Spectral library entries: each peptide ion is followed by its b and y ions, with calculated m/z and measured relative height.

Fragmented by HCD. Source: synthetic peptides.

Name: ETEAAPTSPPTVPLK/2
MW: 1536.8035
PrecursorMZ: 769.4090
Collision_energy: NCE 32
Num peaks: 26
147.113 5 y1
231.098 12 b2
260.197 2 y2
357.250 31 y3
360.140 15 b3
376.239 2 y7(2+)
419.755 1 y8(2+)
431.177 13 b4
456.318 4 y4
502.214 8 b5
518.805 10 y10(2+)
554.324 1 y11(2+)
557.366 1 y5
599.267 1 b6
654.419 6 y6
700.315 1 b7
751.471 44 y7
787.347 1 b8
838.503 13 y8
939.551 6 y9
1036.604 100 y10
1082.500 1 b11
1107.641 14 y11
1178.678 6 y12
1181.568 1 b12
1307.721 2 y13

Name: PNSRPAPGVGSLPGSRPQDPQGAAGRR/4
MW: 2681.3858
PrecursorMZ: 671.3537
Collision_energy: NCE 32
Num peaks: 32
130.085 1 y3(3+)
175.119 8 y1
212.103 2 b2
294.172 1 y6(2+)
389.204 3 b8(2+)
406.728 100 y8(2+)
438.738 2 b9(2+)
455.236 3 b4
459.279 1 y4
467.249 6 b10(2+)
510.765 8 b11(2+)
517.270 18 y15(3+)
567.307 3 b12(2+)
587.337 3 y6
602.982 3 y18(3+)
623.326 3 b6
624.322 3 b19(3+)
687.363 4 y21(3+)
726.874 2 y14(2+)
775.401 39 y15(2+)
777.400 5 b8
812.449 6 y8
814.437 5 b17(2+)
831.943 2 y16(2+)
862.452 2 y26(3+)
876.469 3 b9
903.970 4 y18(2+)
927.476 2 y9
933.490 2 b10
935.980 52 b19(2+)
1020.522 5 b11
1133.606 3 b12

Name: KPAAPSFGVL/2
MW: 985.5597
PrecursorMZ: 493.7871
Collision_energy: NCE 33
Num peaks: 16
132.102 60 y1
226.155 2 b2
231.170 13 y2
288.192 1 y3
297.192 4 b3
368.229 16 b4
378.706 8 b8(2+)
428.240 1 b9(2+)
465.282 1 b5
552.314 13 b6
619.345 4 y6
690.382 1 y7
699.382 14 b7
756.404 100 b8
761.419 1 y8
855.472 32 b9

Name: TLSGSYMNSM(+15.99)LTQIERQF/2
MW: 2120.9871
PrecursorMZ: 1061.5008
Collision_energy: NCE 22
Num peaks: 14
215.139 20 b2
450.246 55 y3
579.289 87 y4
692.373 84 y5
820.431 64 y6
882.408 22 y14(2+)
921.479 100 y7
954.435 75 y16(2+)
978.961 32 b17(2+)
1034.563 50 y8
1268.630 44 y10
1382.673 52 y11
1513.714 62 y12
1543.713 22 b14

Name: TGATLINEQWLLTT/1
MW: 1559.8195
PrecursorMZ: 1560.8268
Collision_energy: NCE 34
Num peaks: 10
159.076 9 b2
230.114 32 b3
331.161 38 b4
444.245 100 b5
557.329 62 b6
800.415 45 b8
928.473 35 b9
1114.553 31 b10
1227.637 24 b11
1340.721 6 b12

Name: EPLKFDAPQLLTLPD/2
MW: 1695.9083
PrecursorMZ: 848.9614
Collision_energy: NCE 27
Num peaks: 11
231.098 100 y2
344.182 13 y3
570.308 14 b10(2+)
626.850 9 b11(2+)
677.374 14 b12(2+)
801.414 8 b7
1026.526 5 b9
1139.609 4 b10
1252.694 6 b11
1353.741 5 b12
1466.825 18 b13

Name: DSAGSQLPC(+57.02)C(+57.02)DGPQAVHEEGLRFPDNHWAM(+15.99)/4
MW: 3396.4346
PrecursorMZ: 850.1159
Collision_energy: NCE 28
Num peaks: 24
166.053 10 y1
203.066 6 b2
237.090 14 y2
274.103 4 b3
331.125 14 b4
423.170 10 y3
546.215 14 b6
642.297 10 y16(3+)
659.299 26 b7
674.271 7 y5
680.317 5 y11(2+)
717.334 7 y18(3+)
736.341 10 y19(3+)
877.889 14 y14(2+)
886.351 5 y7
913.721 100 y23(3+)
927.423 10 y15(2+)
951.416 10 y24(3+)
962.942 7 y16(2+)
1075.497 9 y18(2+)
1104.008 14 y19(2+)
1241.537 11 y21(2+)
1321.552 5 y22(2+)
1370.078 7 y23(2+)

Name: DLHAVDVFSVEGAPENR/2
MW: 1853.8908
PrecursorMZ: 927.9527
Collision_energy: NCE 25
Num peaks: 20
366.177 81 b3
437.214 70 b4
515.257 66 y4
536.283 59 b5
643.316 32 y6
651.310 44 b6
750.378 55 b7
772.358 33 y7
813.897 100 y15(2+)
870.439 25 y16(2+)
871.427 24 y8
897.446 18 b8
958.459 43 y9
1105.527 76 y10
1204.596 31 y11
1212.589 19 b11
1319.623 68 y12
1340.648 42 b13
1418.691 52 y13
1489.728 61 y14

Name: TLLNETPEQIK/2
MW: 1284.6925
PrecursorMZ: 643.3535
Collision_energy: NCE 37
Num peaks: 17
147.113 10 y1
215.139 100 b2
260.197 9 y2
307.679 3 y5(2+)
328.223 6 b3
358.203 1 y6(2+)
388.255 16 y3
442.266 1 b4
479.746 1 y8(2+)
517.298 6 y4
614.351 90 y5
715.398 26 y6
844.441 12 y7
898.452 1 b8
958.484 22 y8
1071.568 15 y9
1184.652 1 y10

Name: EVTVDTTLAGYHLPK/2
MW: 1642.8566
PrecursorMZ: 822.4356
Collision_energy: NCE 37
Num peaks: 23
147.113 16 y1
229.118 68 b2
244.166 100 y2
330.166 52 b3
357.250 21 y3
393.219 12 y7(2+)
494.309 28 y4
544.261 5 b5
550.809 2 y10(2+)
608.322 3 y11(2+)
645.309 1 b6
657.372 8 y5
714.393 33 y6
785.430 43 y7
898.515 26 y8
930.478 7 b9
999.562 27 y9
1100.610 27 y10
1215.637 53 y11
1287.622 5 b12
1314.705 11 y12
1400.706 1 b13
1415.753 14 y13

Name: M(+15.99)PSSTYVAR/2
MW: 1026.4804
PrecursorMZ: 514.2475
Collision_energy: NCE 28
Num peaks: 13
175.119 22 y1
245.095 58 b2
246.156 36 y2
305.171 2 y5(2+)
332.127 13 b3
345.224 31 y3
419.159 3 b4
440.730 42 y8(2+)
508.288 33 y4
609.336 33 y5
696.367 65 y6
783.400 100 y7
880.452 50 y8